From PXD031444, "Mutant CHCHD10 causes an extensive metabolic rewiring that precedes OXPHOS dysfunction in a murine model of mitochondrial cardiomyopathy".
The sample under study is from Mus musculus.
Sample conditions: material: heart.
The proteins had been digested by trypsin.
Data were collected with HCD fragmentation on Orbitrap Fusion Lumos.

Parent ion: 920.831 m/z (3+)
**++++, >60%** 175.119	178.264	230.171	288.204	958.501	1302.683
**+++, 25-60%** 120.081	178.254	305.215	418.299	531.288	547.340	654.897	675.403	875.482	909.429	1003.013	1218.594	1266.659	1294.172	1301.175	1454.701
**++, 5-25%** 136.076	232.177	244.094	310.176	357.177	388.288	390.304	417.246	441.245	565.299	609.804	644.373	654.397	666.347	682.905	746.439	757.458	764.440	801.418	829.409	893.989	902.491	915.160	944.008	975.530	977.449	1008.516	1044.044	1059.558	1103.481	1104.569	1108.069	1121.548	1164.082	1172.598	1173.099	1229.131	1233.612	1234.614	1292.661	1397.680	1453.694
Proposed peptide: (tmtpro)-LEQAEK(tmtpro)GYEEW(diox)LLNEIR, 90%
Mods: a TMTpro tag on the N-terminus, a TMTpro tag on K6 and dioxidation on W11
Monoisotopic mass: 2759.4627 Da
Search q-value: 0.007
Precursor neutral mass: 2759.471 Da
Order not fixed by the main ion series: none
Labelled peaks:
imm Y 136.076
y1 175.119
y2 288.204
cleaved tag 305.215
internal-LNE 357.177
a1 390.304
y3 417.246
b1 418.299
y4 531.288
b2 547.340
y5 644.373
b6^2+ 654.397
b3 675.403
b7^2+ 682.905
b4 746.439
y6 757.458
b8^2+ 764.440
b5 875.482
parent-NH3^3+ 915.160
y7-NH3 958.501
y7 975.530
y8 1104.569
y9 1233.612
y9 iso1 1234.614
y11 1453.694